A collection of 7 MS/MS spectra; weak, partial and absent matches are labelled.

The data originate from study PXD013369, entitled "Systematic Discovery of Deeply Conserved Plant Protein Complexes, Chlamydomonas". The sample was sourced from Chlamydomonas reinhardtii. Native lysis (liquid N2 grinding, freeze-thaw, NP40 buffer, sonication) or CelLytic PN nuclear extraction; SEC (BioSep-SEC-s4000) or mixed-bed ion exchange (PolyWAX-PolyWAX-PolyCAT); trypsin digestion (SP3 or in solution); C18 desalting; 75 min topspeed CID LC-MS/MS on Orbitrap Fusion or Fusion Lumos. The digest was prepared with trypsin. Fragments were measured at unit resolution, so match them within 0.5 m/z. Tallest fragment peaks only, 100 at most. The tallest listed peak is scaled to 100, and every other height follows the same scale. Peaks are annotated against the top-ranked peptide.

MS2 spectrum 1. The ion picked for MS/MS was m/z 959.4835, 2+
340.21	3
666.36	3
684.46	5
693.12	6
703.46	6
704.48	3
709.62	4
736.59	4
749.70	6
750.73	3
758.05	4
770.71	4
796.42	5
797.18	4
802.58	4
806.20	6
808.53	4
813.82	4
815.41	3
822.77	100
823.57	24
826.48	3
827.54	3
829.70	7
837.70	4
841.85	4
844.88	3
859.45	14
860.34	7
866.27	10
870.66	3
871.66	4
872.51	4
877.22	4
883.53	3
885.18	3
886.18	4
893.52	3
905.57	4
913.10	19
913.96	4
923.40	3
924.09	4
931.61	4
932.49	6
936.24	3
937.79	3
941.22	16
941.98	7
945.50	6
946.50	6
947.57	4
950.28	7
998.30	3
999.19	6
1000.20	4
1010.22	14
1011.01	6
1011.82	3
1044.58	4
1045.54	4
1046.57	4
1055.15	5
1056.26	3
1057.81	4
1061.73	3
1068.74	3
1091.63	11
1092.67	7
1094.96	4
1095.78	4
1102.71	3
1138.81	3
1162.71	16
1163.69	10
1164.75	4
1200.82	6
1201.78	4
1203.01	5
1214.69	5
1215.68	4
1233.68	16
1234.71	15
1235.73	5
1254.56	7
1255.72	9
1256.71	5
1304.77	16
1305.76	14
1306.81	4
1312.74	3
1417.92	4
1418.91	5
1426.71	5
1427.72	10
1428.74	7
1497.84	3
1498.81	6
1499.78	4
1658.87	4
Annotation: 666.36: b6-H2O, 684.46: b6, 703.46: y5, 704.48: y5 isotope, 802.58: y6, 808.53: b8-H2O, 822.77: y14^2, 826.48: b8, 866.27: y15^2, 931.61: y7, 1091.63: y8, 1092.67: y8 isotope, 1162.71: y9, 1163.69: y9 isotope, 1214.69: b11, 1233.68: y10, 1234.71: y10 isotope, 1304.77: y11, 1305.76: y11 isotope, 1417.92: y12, 1418.91: y12 isotope
Best hit: WSPELAAAC(cam)EVWKEIK picked at isotope +1
Posterior probability: 0.99
Next best: none in contention
Formula: C88H133N21O25S
Matched intensity: 38%
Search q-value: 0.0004
Neutral mass: 1916.952 Da (M+1 peak)

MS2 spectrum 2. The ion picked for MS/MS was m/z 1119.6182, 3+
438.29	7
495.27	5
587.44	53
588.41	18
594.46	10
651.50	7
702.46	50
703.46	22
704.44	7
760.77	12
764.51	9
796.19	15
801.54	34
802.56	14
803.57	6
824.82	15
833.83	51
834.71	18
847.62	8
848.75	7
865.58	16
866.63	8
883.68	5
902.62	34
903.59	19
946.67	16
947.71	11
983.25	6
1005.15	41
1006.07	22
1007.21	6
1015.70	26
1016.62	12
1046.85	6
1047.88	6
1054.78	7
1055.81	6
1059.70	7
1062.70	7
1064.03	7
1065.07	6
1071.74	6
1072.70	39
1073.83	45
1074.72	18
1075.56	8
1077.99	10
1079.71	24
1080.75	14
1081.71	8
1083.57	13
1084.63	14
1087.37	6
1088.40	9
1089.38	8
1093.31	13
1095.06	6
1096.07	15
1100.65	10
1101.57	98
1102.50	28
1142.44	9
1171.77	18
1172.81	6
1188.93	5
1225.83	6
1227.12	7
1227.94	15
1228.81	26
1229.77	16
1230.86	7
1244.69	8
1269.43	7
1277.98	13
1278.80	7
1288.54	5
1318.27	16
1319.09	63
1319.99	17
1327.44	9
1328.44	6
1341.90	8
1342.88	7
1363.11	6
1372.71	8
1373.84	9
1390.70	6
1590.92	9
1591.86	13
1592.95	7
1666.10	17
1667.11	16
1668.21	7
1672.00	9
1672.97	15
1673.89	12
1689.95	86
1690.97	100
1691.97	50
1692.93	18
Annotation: 587.44: y5, 588.41: y5 isotope, 702.46: y6, 703.46: y6 isotope, 796.19: b14^2, 801.54: y7, 802.56: y7 isotope, 833.83: y17^2, 902.62: y8, 903.59: y8 isotope, 983.25: y20-H2O^2, 1015.70: y9, 1016.62: y9 isotope, 1072.70: y10, 1142.44: b22^2, 1171.77: y11, 1172.81: y11 isotope, 1228.81: y12, 1229.77: y12 isotope, 1244.69: b11, 1277.98: b25^2, 1318.27: b26-H2O^2, 1327.44: b26^2, 1341.90: y13, 1342.88: y13 isotope, 1363.11: y26^2, 1372.71: b12, 1373.84: b12 isotope, 1590.92: b14, 1666.10: y17, 1667.11: y17 isotope, 1672.00: b15-H2O, 1672.97: b15-NH3, 1673.89: b15-NH3 isotope, 1689.95: b15, 1690.97: b15 isotope
Best hit: IVSLFAEQNELQFAVPGGLIGVGLTVDPTLTR picked at isotope +2
Posterior probability: 0.90
Next best: none in contention
Formula: C153H248N38O46
Matched intensity: 48%
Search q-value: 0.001
Neutral mass: 3355.833 Da (M+2 peak)

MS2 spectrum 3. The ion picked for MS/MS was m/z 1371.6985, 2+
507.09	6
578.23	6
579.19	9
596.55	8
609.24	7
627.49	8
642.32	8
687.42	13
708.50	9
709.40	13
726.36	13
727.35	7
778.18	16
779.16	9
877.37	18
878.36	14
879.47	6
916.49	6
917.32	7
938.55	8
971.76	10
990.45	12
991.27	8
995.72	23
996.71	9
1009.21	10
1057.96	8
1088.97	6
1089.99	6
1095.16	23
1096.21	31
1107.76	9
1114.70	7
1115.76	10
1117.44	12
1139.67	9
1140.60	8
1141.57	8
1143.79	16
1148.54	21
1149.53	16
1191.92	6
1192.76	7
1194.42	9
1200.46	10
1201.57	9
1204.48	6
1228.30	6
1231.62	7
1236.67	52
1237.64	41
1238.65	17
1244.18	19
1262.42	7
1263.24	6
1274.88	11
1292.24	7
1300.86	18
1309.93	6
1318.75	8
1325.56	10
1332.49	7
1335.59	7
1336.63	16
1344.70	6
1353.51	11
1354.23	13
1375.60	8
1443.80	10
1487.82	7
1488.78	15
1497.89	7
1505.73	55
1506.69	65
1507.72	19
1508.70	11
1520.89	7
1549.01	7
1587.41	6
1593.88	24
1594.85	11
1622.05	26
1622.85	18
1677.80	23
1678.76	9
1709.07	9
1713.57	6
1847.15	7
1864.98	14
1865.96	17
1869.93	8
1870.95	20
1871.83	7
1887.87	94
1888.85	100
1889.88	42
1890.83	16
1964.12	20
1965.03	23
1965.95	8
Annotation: 609.24: b7-H2O, 627.49: b7, 708.50: b8-H2O, 709.40: b8-NH3, 726.36: b8, 727.35: b8 isotope, 877.37: y7, 990.45: y8, 991.27: y8 isotope, 1057.96: y19^2, 1143.79: y21^2, 1148.54: y10, 1149.53: y10 isotope, 1236.67: b13, 1237.64: b13 isotope, 1487.82: y13-H2O, 1505.73: y13, 1593.88: b16, 1594.85: b16 isotope, 1677.80: y15, 1678.76: y15 isotope, 1864.98: b19, 1865.96: b19 isotope, 1869.93: y17-H2O, 1887.87: y17, 1888.85: y17 isotope, 1964.12: b20, 1965.03: b20 isotope
Best hit: AALSIGNVKPLGDMPEGTIVC(cam)NVEEK picked at isotope +1
Posterior probability: 0.95
Next best: none in contention
Formula: C117H197N31O40S2
Matched intensity: 44%
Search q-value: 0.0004
Neutral mass: 2741.382 Da (M+1 peak)

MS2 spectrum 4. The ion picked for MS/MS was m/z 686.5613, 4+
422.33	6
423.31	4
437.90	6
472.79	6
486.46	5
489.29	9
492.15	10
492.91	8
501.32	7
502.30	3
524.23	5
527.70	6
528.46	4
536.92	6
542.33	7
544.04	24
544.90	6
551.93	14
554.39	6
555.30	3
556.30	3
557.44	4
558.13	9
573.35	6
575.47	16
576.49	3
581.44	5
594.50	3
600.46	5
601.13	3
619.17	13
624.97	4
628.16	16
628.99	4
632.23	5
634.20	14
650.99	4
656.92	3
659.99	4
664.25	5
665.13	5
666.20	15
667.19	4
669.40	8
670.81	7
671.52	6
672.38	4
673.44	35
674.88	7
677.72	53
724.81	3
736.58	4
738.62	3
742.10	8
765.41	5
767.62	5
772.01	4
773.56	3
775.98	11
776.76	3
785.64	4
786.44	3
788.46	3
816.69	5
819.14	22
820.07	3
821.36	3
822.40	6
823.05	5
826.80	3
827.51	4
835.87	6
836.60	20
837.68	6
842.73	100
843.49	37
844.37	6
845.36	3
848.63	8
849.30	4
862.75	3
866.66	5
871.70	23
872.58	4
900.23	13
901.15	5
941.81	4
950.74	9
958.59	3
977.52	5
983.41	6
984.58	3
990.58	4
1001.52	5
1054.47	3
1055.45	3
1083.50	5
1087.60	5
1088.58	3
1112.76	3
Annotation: 558.13: b6, 634.20: b19^3, 666.20: y5-NH3, 667.19: y5-NH3 isotope, 848.63: y23^3, 871.70: b17^2, 900.23: b18^2, 950.74: b19^2
Best hit: AQAETGEVKGHYLNATAGTC(cam)EEM(ox)MK picked at isotope +1
Posterior probability: 0.50
Next best: AQAETGEVKGHYLNATAGTC(cam)EEMM(ox)K picked at isotope +1 (prob. 0.45)
Same sequence; the site is what is uncertain.
Neutral mass: 2742.216 Da (M+1 peak)

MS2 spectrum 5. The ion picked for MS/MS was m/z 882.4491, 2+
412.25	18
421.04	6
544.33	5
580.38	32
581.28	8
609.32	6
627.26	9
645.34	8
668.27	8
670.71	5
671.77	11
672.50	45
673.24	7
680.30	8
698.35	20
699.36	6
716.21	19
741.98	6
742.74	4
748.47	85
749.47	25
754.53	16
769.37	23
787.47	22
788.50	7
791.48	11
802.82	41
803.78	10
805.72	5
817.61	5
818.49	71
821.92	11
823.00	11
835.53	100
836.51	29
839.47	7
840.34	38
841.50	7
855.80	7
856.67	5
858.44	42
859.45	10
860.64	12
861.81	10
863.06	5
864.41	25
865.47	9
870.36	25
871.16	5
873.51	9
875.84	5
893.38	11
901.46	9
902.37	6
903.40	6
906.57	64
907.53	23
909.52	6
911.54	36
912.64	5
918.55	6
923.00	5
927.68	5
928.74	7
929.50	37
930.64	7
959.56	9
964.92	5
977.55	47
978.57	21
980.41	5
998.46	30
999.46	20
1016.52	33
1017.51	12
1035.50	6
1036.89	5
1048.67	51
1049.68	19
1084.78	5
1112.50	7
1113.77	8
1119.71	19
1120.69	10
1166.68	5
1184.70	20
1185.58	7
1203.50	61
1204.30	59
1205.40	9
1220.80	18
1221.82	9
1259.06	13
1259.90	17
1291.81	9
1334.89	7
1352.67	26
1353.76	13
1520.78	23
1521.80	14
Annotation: 412.25: y4, 544.33: b7, 580.38: y6, 581.28: y6 isotope, 627.26: b8-H2O, 645.34: b8, 698.35: b9-H2O, 748.47: y8, 749.47: y8 isotope, 769.37: b10-H2O, 787.47: b10, 788.50: b10 isotope, 818.49: y9-NH3, 835.53: y9, 836.51: y9 isotope, 840.34: b11-H2O, 841.50: b11-H2O isotope, 858.44: b11, 859.45: b11 isotope, 873.51: precursor-H2O^2, 901.46: a12, 906.57: y10, 907.53: y10 isotope, 911.54: b12-H2O, 912.64: b12-H2O isotope, 929.50: b12, 930.64: b12 isotope, 959.56: y11-H2O, 977.55: y11, 978.57: y11 isotope, 998.46: b13-H2O, 999.46: b13-H2O isotope, 1016.52: b13, 1017.51: b13 isotope, 1048.67: y12, 1049.68: y12 isotope, 1119.71: y13, 1120.69: y13 isotope, 1166.68: b15-H2O, 1184.70: b15, 1185.58: b15 isotope, 1220.80: y14, 1221.82: y14 isotope, 1291.81: y15, 1352.67: b17, 1353.76: b17 isotope, 1520.78: b19, 1521.80: b19 isotope
Best hit: AADGSAATAAAASPAPAPAPK
Posterior probability: 0.99
Next best: none in contention
Formula: C75H122N22O27
Matched intensity: 66%
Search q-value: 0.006
Neutral mass: 1762.884 Da

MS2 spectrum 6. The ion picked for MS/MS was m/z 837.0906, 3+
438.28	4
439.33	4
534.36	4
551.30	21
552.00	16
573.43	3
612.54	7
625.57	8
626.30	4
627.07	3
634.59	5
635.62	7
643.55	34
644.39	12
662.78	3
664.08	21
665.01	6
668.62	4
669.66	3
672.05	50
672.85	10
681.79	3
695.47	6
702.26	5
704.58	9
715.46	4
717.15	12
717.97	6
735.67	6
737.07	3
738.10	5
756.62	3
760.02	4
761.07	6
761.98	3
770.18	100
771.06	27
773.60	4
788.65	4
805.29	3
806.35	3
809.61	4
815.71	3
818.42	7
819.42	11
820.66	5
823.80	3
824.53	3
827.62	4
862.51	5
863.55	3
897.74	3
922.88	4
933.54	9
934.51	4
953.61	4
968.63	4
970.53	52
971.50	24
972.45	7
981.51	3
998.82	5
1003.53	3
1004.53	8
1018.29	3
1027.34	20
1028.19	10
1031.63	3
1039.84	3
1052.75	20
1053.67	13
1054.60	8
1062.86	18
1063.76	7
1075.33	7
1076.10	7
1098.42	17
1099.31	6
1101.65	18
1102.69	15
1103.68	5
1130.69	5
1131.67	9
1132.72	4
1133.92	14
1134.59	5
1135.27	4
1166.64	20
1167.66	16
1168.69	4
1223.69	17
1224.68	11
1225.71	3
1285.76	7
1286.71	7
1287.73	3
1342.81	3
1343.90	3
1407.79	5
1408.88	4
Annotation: 438.28: b6-H2O, 551.30: y13^2, 573.43: y7, 643.55: y15^2, 644.39: y8, 672.05: y16^2, 704.58: b16^2, 715.46: y9, 770.18: y18^2, 819.42: y19^2, 862.51: y10, 863.55: y10 isotope, 933.54: y11, 934.51: y11 isotope, 970.53: b11, 971.50: b11 isotope, 1004.53: y12, 1027.34: y23^2, 1062.86: y24^2, 1098.42: y25^2, 1101.65: y13, 1102.69: y13 isotope, 1133.92: y26^2, 1166.64: b13, 1167.66: b13 isotope, 1223.69: b14, 1224.68: b14 isotope, 1285.76: y15, 1286.71: y15 isotope, 1342.81: y16, 1343.90: y16 isotope, 1407.79: b16, 1408.88: b16 isotope
Best hit: NGAAAAGDKDVPVGPSPAAM(ox)AAAAAAAAK picked at isotope +1
Posterior probability: 0.99
Next best: none in contention
Formula: C105H174N32O37S
Matched intensity: 58%
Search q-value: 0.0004
Neutral mass: 2508.250 Da (M+1 peak)

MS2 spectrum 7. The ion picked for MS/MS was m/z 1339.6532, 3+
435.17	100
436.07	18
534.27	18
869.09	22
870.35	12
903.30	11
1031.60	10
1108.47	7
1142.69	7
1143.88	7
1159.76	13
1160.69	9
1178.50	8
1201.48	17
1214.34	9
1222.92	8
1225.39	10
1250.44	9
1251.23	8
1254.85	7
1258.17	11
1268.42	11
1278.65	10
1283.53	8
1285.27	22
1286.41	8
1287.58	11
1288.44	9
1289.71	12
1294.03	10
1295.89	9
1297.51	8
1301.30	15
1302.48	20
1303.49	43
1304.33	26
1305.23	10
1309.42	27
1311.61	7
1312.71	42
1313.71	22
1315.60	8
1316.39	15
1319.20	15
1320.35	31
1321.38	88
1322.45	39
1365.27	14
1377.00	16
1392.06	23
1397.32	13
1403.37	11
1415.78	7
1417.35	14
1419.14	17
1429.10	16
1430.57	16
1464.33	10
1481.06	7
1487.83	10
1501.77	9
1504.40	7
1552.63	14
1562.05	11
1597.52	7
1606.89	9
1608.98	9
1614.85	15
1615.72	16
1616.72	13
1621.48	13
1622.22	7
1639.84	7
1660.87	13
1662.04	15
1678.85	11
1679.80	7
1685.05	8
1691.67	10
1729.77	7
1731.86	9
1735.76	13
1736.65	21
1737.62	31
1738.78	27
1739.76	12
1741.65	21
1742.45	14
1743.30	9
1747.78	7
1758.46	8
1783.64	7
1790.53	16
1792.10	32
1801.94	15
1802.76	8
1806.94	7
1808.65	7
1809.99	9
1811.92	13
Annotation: 534.27: y5, 903.30: y8, 1031.60: y9, 1108.47: y21^2, 1159.76: y10, 1160.69: y10 isotope, 1201.48: y23^2, 1283.53: b11-H2O, 1287.58: y11, 1288.44: y11 isotope, 1415.78: y12, 1430.57: b12, 1501.77: b13, 1614.85: b14 or y30^2, 1660.87: y15, 1662.04: y15 isotope, 1678.85: y31^2, 1685.05: b31^2, 1729.77: b15, 1731.86: y16, 1735.76: y32^2, 1741.65: b32^2, 1792.10: y33^2
Best hit: GM(ox)VELLQQEEQEALDAGLEALASSAQQQQQQLSANSR picked at isotope +2
Posterior probability: 0.70
Next best: GM(ox)VELLQQEEQEALDAGLEALASSAQ(deam)QQQQQLSANSR picked at isotope +1 (prob. 0.10); none of these (prob. 0.20)
The extra dalton could be deamidation or an isotope peak.
Neutral mass: 4015.938 Da (M+2 peak)